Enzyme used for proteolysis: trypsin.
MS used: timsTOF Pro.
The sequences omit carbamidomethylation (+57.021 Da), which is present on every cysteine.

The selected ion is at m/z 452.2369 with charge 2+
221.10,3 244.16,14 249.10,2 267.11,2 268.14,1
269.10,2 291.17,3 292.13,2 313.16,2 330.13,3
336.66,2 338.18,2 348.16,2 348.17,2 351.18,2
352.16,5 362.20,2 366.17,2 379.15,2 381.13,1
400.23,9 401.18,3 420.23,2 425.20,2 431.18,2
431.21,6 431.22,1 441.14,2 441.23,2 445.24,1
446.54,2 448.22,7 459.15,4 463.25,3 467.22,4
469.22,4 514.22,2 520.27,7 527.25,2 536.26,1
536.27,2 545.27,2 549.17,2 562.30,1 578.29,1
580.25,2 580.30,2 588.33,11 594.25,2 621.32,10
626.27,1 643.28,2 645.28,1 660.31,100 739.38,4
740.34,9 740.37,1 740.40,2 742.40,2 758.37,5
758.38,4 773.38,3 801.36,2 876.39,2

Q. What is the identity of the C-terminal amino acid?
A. It is lysine (K).

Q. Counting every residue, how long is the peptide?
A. Residues: 7.

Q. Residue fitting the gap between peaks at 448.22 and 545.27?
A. The match is proline (P): gap 97.05, residue mass 97.05.

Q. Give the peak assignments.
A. 244.16 [y2]; 740.40 [y6]; 292.13 [b2]; 448.22 [b3]; 545.27 [b4]; 660.31 [b5]; 431.21 [b3-NH3]; 643.28 [b5-NH3]; 740.34 [b6-NH3]; 420.23 [a3]

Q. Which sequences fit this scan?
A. YQRPDPK
ID confidence: fairly confident, 95%
Lower-ranked matches: n/a
Probably mixed in: EHVTMHTGTASGK, charge 3, m/z 452.55; its peaks: 267.11 [b2]; 291.17 [y3]; 362.20 [y4]; 366.17 [b3]; 463.25 [y5]; 467.22 [b4]; 520.27 [y6]; 758.37 [y8]